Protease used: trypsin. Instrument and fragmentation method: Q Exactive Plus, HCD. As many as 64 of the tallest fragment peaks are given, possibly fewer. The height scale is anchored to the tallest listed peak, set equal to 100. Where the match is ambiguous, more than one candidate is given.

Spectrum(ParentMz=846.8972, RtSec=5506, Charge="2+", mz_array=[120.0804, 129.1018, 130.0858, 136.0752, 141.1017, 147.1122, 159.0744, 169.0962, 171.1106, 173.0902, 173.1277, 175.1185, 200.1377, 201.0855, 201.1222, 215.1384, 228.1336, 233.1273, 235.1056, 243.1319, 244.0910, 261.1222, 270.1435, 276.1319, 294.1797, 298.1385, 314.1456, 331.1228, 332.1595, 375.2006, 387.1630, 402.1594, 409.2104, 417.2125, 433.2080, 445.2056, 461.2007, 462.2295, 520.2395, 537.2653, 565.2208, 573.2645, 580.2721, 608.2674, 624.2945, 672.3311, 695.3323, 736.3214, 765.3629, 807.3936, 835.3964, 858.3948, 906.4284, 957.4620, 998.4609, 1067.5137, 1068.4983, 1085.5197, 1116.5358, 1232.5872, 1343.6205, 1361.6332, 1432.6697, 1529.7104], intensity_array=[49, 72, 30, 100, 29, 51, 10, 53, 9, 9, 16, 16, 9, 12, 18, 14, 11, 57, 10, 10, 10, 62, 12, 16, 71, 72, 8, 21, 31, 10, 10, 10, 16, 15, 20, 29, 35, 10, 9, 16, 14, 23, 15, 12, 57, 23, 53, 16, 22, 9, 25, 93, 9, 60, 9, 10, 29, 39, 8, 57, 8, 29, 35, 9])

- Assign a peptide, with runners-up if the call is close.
  YPAEFQVYASQDFK
ID confidence: 99%

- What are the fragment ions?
  136.0752: imm. Y; 858.3948: y(7); 298.1385: PAE internal; 129.1018: y(1)-H2O; 294.1797: y(2); 261.1222: b(2); 957.4620: y(8); 1232.5872: y(10); 233.1273: a(2); 624.2945: y(5); 169.0962: PA internal; 695.3323: y(6); 147.1122: y(1); 120.0804: imm. F; 1085.5197: y(9); 1432.6697: y(12); 461.2007: b(4); 332.1595: b(3); 130.0858: y(1)-NH3; 445.2056: PAEF internal; 1361.6332: y(11); 141.1017: PA-CO internal; 1068.4983: y(9)-NH3; 835.3964: b(7); 672.3311: PAEFQV internal; 573.2645: PAEFQ internal; 765.3629: y(13)++; 331.1228: SQD internal; 433.2080: a(4); 276.1319: FQ internal; 537.2653: y(4); 409.2104: y(3); 736.3214: b(6); 580.2721: a(5); 201.0855: AE internal; 608.2674: b(5); 228.1336: QV internal; 462.2295: QVYA internal; 159.0744: AS internal; 402.1594: ASQD internal; 244.0910: QD internal; 1067.5137: y(9)-H2O; 375.2006: FQV internal; 235.1056: YA internal; 1529.7104: y(13); 200.1377: QV-CO internal; 520.2395: y(4)-NH3; 998.4609: b(8); 173.0902: AE-CO internal; 807.3936: a(7); 1343.6205: y(11)-H2O; 314.1456: b(3)-H2O